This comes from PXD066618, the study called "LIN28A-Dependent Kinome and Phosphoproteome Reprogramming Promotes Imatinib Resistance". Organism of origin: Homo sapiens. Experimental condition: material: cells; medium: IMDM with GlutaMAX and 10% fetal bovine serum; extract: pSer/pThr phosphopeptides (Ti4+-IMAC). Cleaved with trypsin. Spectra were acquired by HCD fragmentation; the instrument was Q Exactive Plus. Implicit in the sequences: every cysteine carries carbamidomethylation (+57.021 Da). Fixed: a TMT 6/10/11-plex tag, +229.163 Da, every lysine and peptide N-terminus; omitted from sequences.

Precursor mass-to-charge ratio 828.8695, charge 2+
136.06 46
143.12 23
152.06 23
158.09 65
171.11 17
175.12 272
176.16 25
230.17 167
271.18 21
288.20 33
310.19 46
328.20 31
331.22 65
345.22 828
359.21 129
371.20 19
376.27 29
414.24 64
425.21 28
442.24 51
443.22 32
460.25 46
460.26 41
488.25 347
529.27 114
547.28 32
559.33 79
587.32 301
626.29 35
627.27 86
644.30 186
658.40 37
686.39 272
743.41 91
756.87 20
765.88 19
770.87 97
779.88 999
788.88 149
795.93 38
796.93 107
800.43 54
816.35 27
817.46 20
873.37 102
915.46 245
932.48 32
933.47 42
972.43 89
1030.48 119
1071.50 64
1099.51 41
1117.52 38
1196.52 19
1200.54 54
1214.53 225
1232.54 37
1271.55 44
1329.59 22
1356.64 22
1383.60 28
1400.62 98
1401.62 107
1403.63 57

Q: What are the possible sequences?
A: EEVVGGDDS(ph)DGLR, probability 99%

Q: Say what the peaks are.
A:
143.12: internal-GL-CO
158.09: y1-NH3
171.11: internal-GL
175.12: y1
230.17: cleaved tag
271.18: y2-NH3
288.20: y2
328.20: y3-NH3
331.22: a1
345.22: y3
359.21: b1
442.24: y4-H2O
443.22: y4-NH3
460.25: y4
460.26: a2
488.25: b2
529.27: y5-H3PO4
559.33: a3
587.32: b3
644.30: y6-H3PO4
658.40: a4
686.39: b4
743.41: b5
779.88: p-H3PO4++
800.43: b6
816.35: y8-H3PO4
873.37: y9-H3PO4
915.46: b7
972.43: y10-H3PO4
1030.48: b8
1071.50: y11-H3PO4
1099.51: b9-H3PO4
1200.54: y12-H3PO4
1214.53: b10-H3PO4
1271.55: b11-H3PO4

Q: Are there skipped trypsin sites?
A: None.

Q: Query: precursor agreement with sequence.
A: The theoretical m/z is 828.8694, which gives an error of +0.1 ppm.

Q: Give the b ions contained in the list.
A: b1, b2, b3, b4, b5, b6, b7 and b8.

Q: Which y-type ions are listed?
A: y1, y2, y3 and y4.